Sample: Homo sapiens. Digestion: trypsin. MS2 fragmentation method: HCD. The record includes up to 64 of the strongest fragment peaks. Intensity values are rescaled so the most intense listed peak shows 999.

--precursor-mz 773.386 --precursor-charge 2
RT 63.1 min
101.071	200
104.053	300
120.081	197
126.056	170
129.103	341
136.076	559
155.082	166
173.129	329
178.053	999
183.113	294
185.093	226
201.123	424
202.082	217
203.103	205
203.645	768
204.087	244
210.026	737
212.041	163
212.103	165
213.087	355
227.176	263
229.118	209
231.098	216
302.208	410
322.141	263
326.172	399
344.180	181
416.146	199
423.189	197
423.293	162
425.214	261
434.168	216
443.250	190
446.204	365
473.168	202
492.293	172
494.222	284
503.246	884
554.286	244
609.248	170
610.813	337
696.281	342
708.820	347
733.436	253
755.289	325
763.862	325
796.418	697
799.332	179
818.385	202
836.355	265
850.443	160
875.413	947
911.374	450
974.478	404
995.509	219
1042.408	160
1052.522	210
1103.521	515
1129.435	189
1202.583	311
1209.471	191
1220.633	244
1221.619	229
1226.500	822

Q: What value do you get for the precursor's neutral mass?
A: 1544.757 Da = 2 × (m/z − 1.00728).

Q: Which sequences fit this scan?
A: {"ETIVEVGSDLPDSGK": "99%"}

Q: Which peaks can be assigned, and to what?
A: 129.103 y1-H2O, 203.103 a2, 213.087 b2-H2O, 231.098 b2, 326.172 b3-H2O, 344.180 b3, 443.250 b4, 503.246 y5, 554.286 b5-H2O, 818.385 y8, 875.413 y9, 974.478 y10, 1103.521 y11, 1202.583 y12
Probably mixed in: NSMTPNPGYQPSMNTSDMMGR (3+), giving 202.082 b2, 434.168 b4, 494.222 y4, 609.248 y5, 696.281 y6, 911.374 y8, 1042.408 y9, 1226.500 y11